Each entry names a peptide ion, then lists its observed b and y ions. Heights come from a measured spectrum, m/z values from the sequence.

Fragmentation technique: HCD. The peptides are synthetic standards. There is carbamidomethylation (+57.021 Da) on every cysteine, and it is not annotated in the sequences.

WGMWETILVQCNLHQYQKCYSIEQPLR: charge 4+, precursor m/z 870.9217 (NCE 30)
175.119 <16%> (y1)
244.108 <100%> (b2)
288.203 <2%> (y2)
375.149 <48%> (b3)
385.256 <28%> (y3)
503.272 <2%> (y8++)
513.314 <26%> (y4)
561.228 <10%> (b4)
617.305 <3%> (y14+++)
642.357 <32%> (y5)
647.335 <17%> (y10++)
690.270 <11%> (b5)
711.364 <4%> (y11++)
746.358 <4%> (y17+++)
755.441 <19%> (y6)
789.044 <13%> (y18+++)
791.318 <3%> (b6)
792.896 <11%> (y12++)
822.067 <21%> (y19+++)
842.473 <51%> (y7)
856.925 <11%> (y13++)
859.762 <35%> (y20+++)
897.456 <15%> (y21+++)
904.402 <5%> (b7)
925.454 <31%> (y14++)
931.139 <24%> (y22+++)
974.153 <21%> (y23+++)
981.996 <7%> (y15++)
1005.536 <38%> (y8)
1017.486 <4%> (b8)
1036.179 <15%> (y24+++)
1039.018 <16%> (y16++)
1119.033 <38%> (y17++)
1165.567 <43%> (y9)
1183.062 <53%> (y18++)
1232.597 <67%> (y19++)
1289.139 <54%> (y20++)
1293.662 <11%> (y10)
1345.681 <8%> (y21++)
1396.205 <13%> (y22++)
1460.726 <3%> (y23++)

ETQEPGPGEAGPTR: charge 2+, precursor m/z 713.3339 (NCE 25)
175.119 <1%> (y1)
231.098 <1%> (b2)
359.156 <7%> (b3)
373.219 <2%> (y3)
392.701 <2%> (y8++)
421.212 <1%> (y9++)
430.241 <6%> (y4)
469.738 <43%> (y10++)
488.199 <20%> (b4)
501.278 <6%> (y5)
534.259 <5%> (y11++)
585.251 <1%> (b5)
598.289 <6%> (y12++)
630.321 <1%> (y6)
642.273 <1%> (b6)
648.813 <1%> (y13++)
687.342 <1%> (y7)
739.326 <1%> (b7)
784.395 <7%> (y8)
796.347 <1%> (b8)
841.416 <6%> (y9)
925.390 <1%> (b9)
938.469 <100%> (y10)
996.427 <1%> (b10)
1053.448 <1%> (b11)
1067.512 <9%> (y11)
1195.570 <1%> (y12)
1251.549 <1%> (b13)

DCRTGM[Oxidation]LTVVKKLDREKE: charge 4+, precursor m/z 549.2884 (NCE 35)
148.060 <97%> (y1)
276.065 <6%> (b2)
276.155 <22%> (y2)
295.621 <9%> (b5++)
369.139 <29%> (b6++)
382.228 <4%> (y9+++)
405.198 <5%> (y3)
415.250 <5%> (y10+++)
425.681 <5%> (b7++)
432.166 <7%> (b3)
448.933 <8%> (y11+++)
459.256 <19%> (y7++)
476.205 <11%> (b8++)
523.304 <59%> (y8++)
545.285 <27%> (b14+++)
561.299 <18%> (y4)
572.838 <68%> (y9++)
590.235 <40%> (b5)
597.319 <5%> (b15+++)
622.372 <100%> (y10++)
640.363 <14%> (y16+++)
672.896 <84%> (y11++)
676.326 <25%> (y5)
683.031 <6%> (b17+++)
693.706 <7%> (y17+++)
729.438 <45%> (y12++)
737.271 <48%> (b6)
789.410 <47%> (y6)
850.355 <8%> (b7)
917.505 <47%> (y7)
951.402 <6%> (b8)
1045.600 <16%> (y8)
1144.668 <7%> (y9)

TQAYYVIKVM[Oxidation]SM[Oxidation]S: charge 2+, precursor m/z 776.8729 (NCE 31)
230.114 <100%> (b2)
253.085 <6%> (y2)
301.151 <86%> (b3)
340.117 <8%> (y3)
464.214 <15%> (b4)
487.153 <7%> (y4)
545.270 <3%> (y9++)
586.221 <7%> (y5)
627.277 <7%> (b5)
714.316 <31%> (y6)
726.346 <7%> (b6)
726.349 <7%> (y12++)
827.400 <30%> (y7)
839.430 <2%> (b7)
926.469 <26%> (y8)
1066.593 <3%> (b9)
1089.532 <29%> (y9)
1213.629 <3%> (b10)
1252.595 <13%> (y10)
1323.632 <16%> (y11)

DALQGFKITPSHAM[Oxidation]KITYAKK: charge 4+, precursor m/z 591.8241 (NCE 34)
147.113 <100%> (y1)
187.071 <79%> (b2)
275.208 <38%> (y2)
300.155 <26%> (b3)
346.245 <13%> (y3)
428.214 <7%> (b4)
464.255 <13%> (y12+++)
509.308 <10%> (y4)
535.307 <7%> (y9++)
536.295 <8%> (b10++)
578.331 <14%> (y15+++)
585.647 <9%> (b16+++)
603.837 <18%> (y10++)
610.356 <37%> (y5)
646.361 <26%> (y17+++)
647.353 <8%> (y11++)
689.047 <28%> (y18+++)
695.879 <67%> (y12++)
723.440 <19%> (y6)
726.742 <57%> (y19+++)
746.403 <51%> (y13++)
750.421 <12%> (y20+++)
802.945 <27%> (y14++)
851.535 <10%> (y7)
873.483 <9%> (b8)
969.037 <14%> (y17++)
998.570 <7%> (y8)
1069.607 <10%> (y9)

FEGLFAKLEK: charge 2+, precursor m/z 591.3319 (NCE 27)
147.113 <13%> (y1)
276.155 <5%> (y2)
277.118 <50%> (b2)
334.140 <35%> (b3)
368.224 <2%> (y6++)
389.239 <7%> (y3)
424.766 <1%> (y7++)
447.224 <8%> (b4)
453.276 <36%> (y8++)
517.334 <8%> (y4)
517.798 <21%> (y9++)
588.372 <19%> (y5)
594.292 <2%> (b5)
665.329 <3%> (b6)
735.440 <53%> (y6)
793.424 <1%> (b7)
848.524 <9%> (y7)
905.545 <100%> (y8)
1034.588 <11%> (y9)
1035.551 <17%> (b9)

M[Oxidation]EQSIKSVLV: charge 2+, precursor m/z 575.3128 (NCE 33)
118.086 <49%> (y1)
231.170 <100%> (y2)
277.085 <47%> (b2)
405.144 <62%> (b3)
410.697 <19%> (b7++)
492.176 <27%> (b4)
545.366 <26%> (y5)
605.260 <20%> (b5)
733.355 <13%> (b6)
745.482 <19%> (y7)
820.387 <47%> (b7)
919.455 <50%> (b8)
1032.539 <10%> (b9)

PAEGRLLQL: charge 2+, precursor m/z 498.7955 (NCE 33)
132.102 <7%> (y1)
169.097 <33%> (b2)
256.135 <3%> (b5++)
260.160 <5%> (y2)
298.140 <6%> (b3)
312.677 <4%> (b6++)
369.219 <9%> (b7++)
373.245 <1%> (y3)
433.248 <17%> (b8++)
486.329 <1%> (y4)
511.262 <6%> (b5)
624.346 <8%> (b6)
642.430 <2%> (y5)
699.451 <28%> (y6)
737.430 <27%> (b7)
828.494 <73%> (y7)
865.489 <10%> (b8)
899.531 <100%> (y8)